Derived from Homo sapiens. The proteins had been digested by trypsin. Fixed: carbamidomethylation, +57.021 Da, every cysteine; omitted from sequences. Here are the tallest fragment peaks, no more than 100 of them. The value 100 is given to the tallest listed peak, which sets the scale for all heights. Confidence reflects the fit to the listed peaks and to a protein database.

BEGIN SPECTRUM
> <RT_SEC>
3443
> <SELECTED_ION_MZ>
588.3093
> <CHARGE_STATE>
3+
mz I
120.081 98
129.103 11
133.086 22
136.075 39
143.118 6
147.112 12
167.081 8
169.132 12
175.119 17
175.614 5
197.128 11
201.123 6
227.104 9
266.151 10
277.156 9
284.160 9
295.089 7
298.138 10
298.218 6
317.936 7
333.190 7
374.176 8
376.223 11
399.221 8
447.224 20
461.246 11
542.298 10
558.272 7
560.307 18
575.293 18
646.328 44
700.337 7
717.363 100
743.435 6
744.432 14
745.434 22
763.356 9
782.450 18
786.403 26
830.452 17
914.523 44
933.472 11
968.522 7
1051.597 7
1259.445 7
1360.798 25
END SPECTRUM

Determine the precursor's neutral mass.
The calculation (m/z − 1.00728) × 3 returns 1761.906 Da.

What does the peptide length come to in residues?
Length: 16 residues.

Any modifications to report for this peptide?
No, nothing to report.

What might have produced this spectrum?
#1 PSVYIPEFIAANQSAR 0.99

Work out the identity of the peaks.
120.08 [imm(F)], 136.08 [imm(Y)], 167.08 [b2-H2O], 175.12 [y1], 227.10 [internal PE], 266.15 [b3-H2O], 277.16 [internal YI], 284.16 [b3], 333.19 [y3], 376.22 [internal VYI], 447.22 [b4], 461.25 [y4], 542.30 [b5-H2O], 560.31 [b5], 575.29 [y5], 646.33 [y6], 700.34 [y7-NH3], 717.36 [y7], 786.40 [b7], 830.45 [y8], 933.47 [b8]

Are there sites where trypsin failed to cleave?
Count: 0.

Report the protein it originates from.
Inositol-3-phosphate synthase 1 (ISYNA1, Q9NPH2), residues 176 to 191.

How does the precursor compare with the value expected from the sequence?
The mass error is +0.6 ppm, as the calculated m/z is 588.3089.